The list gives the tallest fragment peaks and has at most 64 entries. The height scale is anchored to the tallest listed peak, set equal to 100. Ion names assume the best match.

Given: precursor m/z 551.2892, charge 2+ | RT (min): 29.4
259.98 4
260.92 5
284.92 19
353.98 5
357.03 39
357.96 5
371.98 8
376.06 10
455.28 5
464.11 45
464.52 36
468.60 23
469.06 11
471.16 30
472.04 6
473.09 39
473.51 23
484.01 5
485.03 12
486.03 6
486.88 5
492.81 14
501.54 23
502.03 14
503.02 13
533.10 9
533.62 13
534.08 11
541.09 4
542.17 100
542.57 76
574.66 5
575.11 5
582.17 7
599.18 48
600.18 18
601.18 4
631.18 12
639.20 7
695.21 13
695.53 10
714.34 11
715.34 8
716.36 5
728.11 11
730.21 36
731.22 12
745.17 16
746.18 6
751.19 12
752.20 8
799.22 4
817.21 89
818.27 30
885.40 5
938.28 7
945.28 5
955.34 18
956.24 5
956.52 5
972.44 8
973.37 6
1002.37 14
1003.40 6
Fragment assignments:
y2	259.98
b3	284.92
b4-H2O	353.98
y3	357.03
y3 13C	357.96
b4	371.98
y4	471.16
y4 13C	472.04
y8²⁺	473.09
b5-H2O	485.03
y9²⁺	501.54
prec-H2O²⁺	542.17
y5-NH3	582.17
y5	599.18
y5 13C	600.18
b6	631.18
b7-NH3	728.11
y6	730.21
y6 13C	731.22
b7	745.17
b7 13C	746.18
y7-H2O	799.22
y7	817.21
y7 13C	818.27
b9-NH3	938.28
y8	945.28
b9	955.34
b9 13C	956.24
y9	1002.37
y9 13C	1003.40
Candidates:
1. VGQSMQNPLK	very strong
Chemical formula: C46H80N14O15S
Precursor mass error: -0.9 ppm

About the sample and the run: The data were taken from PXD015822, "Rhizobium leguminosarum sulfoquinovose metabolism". Source species: Rhizobium cf. leguminosarum. The protease used was trypsin. MS/MS on LTQ Orbitrap Elite, fragmentation by CID. Fragment m/z values are accurate only to about 0.5.